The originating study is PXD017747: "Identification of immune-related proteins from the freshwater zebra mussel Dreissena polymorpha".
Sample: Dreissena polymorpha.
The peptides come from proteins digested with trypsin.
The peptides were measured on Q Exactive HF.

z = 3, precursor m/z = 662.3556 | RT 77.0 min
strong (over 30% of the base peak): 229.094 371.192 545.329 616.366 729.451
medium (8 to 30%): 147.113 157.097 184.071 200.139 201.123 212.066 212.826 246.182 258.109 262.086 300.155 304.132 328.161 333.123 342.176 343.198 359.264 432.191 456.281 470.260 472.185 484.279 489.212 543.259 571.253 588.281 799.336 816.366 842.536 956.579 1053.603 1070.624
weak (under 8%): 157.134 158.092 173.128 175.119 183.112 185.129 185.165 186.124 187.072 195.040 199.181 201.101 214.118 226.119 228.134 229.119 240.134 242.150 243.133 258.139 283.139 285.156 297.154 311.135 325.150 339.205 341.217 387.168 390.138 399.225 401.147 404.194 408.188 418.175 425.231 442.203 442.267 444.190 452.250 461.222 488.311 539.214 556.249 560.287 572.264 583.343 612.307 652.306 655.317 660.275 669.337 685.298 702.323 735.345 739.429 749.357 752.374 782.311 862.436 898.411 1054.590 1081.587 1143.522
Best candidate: GVM[Oxidation]NAVNNVNNIIAGELVK, firm
Modified residues: oxidation on M3 | Formula: C84H145N25O28S | Calculated monoisotopic mass: 1984.0412 Da | Precursor mass error: +1.9 ppm | Matched intensity: 73% | Source protein: Enolase (DPMN_159151, A0A9D4IQG2)
Matched peaks: 147.11 (y1), 246.18 (y2), 359.26 (y3), 488.31 (y4), 545.33 (y5), 616.37 (y6), 729.45 (y7), 842.54 (y8), 956.58 (y9), 1070.62 (y10), 157.10 (b2), 304.13 (b3), 418.18 (b4), 489.21 (b5), 588.28 (b6), 702.32 (b7), 816.37 (b8), 1143.52 (b11), 240.13 (b3-CH4SO), 401.15 (b4-NH3), 472.19 (b5-NH3), 571.25 (b6-NH3), 685.30 (b7-NH3), 752.37 (b8-CH4SO), 799.34 (b8-NH3), 898.41 (b9-NH3), 560.29 (a6), 157.13 (int(IA-CO)), 185.13 (int(IA)), 186.12 (int(VN-CO)), 187.07 (int(GE)), 200.14 (int(NI-CO)), 214.12 (int(VN)), 228.13 (int(NI)), 229.09 (int(NN)), 242.15 (int(IAG)), 243.13 (int(EL)), 258.11 (int(AGE)), 262.09 (int(M[Oxidation]N)), 285.16 (int(NAV)), 300.16 (int(GEL)), 328.16 (int(VNN)), 333.12 (int(M[Oxidation]NA)), 341.22 (int(NII)), 342.18 (int(NNI)), 371.19 (int(IAGE)), 399.23 (int(GELV)), 432.19 (int(VM[Oxidation]NA)), 442.20 (int(NNVN))